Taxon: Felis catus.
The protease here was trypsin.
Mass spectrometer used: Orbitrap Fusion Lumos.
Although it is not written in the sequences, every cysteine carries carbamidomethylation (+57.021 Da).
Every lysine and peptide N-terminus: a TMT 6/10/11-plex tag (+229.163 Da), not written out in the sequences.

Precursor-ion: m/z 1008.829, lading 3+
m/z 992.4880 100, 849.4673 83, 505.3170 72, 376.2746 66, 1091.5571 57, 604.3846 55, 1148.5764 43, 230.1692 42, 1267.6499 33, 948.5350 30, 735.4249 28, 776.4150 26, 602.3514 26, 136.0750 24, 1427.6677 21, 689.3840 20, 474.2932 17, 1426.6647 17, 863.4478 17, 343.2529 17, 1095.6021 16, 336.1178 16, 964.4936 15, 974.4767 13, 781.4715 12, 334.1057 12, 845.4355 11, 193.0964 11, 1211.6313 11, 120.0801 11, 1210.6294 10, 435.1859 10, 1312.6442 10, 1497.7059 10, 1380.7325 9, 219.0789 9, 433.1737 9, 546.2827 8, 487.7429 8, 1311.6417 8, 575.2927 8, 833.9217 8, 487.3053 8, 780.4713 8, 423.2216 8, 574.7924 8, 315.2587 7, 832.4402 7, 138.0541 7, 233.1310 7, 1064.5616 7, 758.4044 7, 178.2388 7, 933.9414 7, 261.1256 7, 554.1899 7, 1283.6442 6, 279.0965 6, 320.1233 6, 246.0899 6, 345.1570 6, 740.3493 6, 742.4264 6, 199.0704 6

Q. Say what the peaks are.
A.
mz,ion
376.2746,y1 +K
505.3170,y2 +E
604.3846,y3 +V
735.4249,y4 +M
849.4673,y5 +N
948.5350,y6 +V
1095.6021,y7 +F
1210.6294,y8 +D
1267.6499,y9 +G
1380.7325,y10 +L
343.2529,b1 +I
474.2932,b2 +M
602.3514,b3 +Q
689.3840,b4 +S
776.4150,b5 +S
863.4478,b6 +S
992.4880,b7 +E
1091.5571,b8 +V
1148.5764,b9 +G
1311.6417,b10 +Y
1426.6647,b11 +D
1497.7059,b12 +A
487.3053,y2-H2O
832.4402,y5-NH3
758.4044,b5-H2O
845.4355,b6-H2O
974.4767,b7-H2O
315.2587,a1
964.4936,a7
1283.6442,a10
219.0789,AM[+15.9949] internal
233.1310,M[+15.9949]L-CO internal
246.0899,NM internal
261.1256,M[+15.9949]L internal
279.0965,YD internal
320.1233,GDF internal
334.1057,DAM[+15.9949] internal
336.1178,GYD internal
345.1570,VNM internal
433.1737,M[+15.9949]LGD internal
435.1859,VGYD internal
120.0801,imm. F
136.0750,imm. Y
230.1692,intact tag
1211.6313,y8 13C
1312.6442,b10 13C
1427.6677,b11 13C

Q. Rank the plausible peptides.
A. {"IMQSSSEVGYDAM[+15.9949]LGDFVNMVEK": 0.99}

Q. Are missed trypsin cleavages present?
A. None were missed.

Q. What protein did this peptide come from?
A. 60 kDa heat shock protein, mitochondrial (A0ABI7YC12), residues 484 to 506.

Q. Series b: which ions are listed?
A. b1, b2, b3, b4, b5, b6, b7, b8, b9, b10, b11 and b12.